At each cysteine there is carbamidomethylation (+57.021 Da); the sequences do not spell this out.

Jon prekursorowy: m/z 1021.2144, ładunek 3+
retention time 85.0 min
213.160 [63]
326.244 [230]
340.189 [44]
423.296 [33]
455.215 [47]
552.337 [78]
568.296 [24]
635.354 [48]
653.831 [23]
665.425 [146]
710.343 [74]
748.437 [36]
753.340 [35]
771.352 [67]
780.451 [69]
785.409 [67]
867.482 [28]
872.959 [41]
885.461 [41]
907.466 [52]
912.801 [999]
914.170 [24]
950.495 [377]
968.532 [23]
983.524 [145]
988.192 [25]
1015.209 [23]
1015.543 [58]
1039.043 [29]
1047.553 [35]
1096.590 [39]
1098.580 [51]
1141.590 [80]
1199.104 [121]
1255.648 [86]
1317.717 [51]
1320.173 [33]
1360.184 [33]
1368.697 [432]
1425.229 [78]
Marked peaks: none
Candidate: no confident match
Measured neutral mass: 3060.621 Da

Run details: Species of origin: Adineta vaga. Recorded for this sample: material: whole animal soluble protein extract. The digestion used trypsin. Mass spectrometer used: timsTOF Pro.